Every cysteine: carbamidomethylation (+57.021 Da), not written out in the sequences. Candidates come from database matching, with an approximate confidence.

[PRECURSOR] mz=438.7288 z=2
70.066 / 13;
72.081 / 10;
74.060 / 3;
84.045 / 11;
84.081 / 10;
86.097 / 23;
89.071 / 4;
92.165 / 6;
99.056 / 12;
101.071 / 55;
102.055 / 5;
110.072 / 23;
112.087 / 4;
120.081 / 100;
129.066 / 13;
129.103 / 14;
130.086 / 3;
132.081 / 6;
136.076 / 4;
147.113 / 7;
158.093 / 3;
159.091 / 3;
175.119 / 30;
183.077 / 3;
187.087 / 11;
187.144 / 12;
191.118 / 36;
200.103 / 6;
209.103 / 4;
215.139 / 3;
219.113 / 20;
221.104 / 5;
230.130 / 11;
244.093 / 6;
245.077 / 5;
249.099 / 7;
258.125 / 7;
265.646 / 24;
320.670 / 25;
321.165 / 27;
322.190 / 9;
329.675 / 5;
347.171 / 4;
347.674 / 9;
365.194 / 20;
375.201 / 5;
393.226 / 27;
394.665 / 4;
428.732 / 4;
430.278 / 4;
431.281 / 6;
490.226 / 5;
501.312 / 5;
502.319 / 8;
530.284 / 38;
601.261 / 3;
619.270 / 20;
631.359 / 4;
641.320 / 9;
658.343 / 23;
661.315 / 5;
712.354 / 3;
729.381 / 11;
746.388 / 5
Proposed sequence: FAQHAFR, probability 0.99
Elemental formula: C41H57N13O9
Precursor mass error: +3.2 ppm
Bond coverage: 6 of 6
Neutral mass: 875.443 Da
Residues whose order the peaks leave open: none
Fragment ions:
84.05	Q-17 immonium
101.07	Q immonium
110.07	H immonium
112.09	R-17 immonium
120.08	F immonium
158.09	y1-17
175.12	y1
191.12	a2
200.10	int AQ
209.10	int HA
219.11	b2
265.65	y4^2+
321.17	y5-17^2+
322.19	y2
329.68	y5^2+
347.17	b3
365.19	y6^2+
393.23	y3
530.28	y4
641.32	y5-17
658.34	y5
712.35	y6-17
729.38	y6

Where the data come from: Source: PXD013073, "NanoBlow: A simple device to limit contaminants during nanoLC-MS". Organism of origin: Mus musculus. Sample conditions: material: brain tryptic digest; dose: 100 ng peptide injected. Enzyme used for proteolysis: trypsin. Note that the data were acquired on Q Exactive with HCD fragmentation.